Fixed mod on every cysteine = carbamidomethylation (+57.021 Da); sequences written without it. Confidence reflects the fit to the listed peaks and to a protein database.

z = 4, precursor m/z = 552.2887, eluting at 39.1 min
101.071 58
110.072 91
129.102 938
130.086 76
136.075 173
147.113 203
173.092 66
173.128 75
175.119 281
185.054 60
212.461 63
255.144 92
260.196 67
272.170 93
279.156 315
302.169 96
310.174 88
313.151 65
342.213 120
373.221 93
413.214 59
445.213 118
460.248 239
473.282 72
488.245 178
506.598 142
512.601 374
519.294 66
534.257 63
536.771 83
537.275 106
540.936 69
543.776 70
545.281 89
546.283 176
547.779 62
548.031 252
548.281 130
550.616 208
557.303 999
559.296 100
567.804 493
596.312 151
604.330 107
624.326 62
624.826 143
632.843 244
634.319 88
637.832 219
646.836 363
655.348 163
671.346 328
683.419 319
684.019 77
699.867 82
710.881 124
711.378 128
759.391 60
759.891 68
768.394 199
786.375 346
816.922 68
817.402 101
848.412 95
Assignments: 175.12 y1, 255.14 y2-NH3, 272.17 y2, 279.16 y5(2+), 302.17 LST internal, 373.22 y3, 460.25 y4, 512.60 b15(3+), 536.77 y10(2+), 537.28 y10(2+) isotope, 547.78 parent-H2O(4+), 548.03 parent-NH3(4+), 548.28 y16(3+), 550.62 b16(3+), 557.30 y5, 559.30 b11-NH3(2+), 567.80 b11(2+), 596.31 b12(2+), 604.33 b6-NH3, 637.83 b13-H2O(2+), 646.84 b13(2+), 671.35 y6, 684.02 y20(3+), 710.88 b14(2+), 711.38 b14(2+) isotope, 759.39 b15-H2O(2+), 759.89 b15-NH3(2+), 768.39 b15(2+), 786.38 y7
Putative peptide: RPGRPGPLSTDGTKDNPSTPR
Match probability: 99%
Modified residues: none
Formula: C91H152N32O32
Calculated monoisotopic mass: 2205.1250 Da
Share of listed intensity explained: 57%
Backbone bonds with an ion: 12 of 20
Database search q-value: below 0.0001
Measured neutral mass: 2205.126 Da

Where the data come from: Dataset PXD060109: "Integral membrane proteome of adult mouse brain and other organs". The sample was sourced from Mus musculus. The sample was digested using trypsin.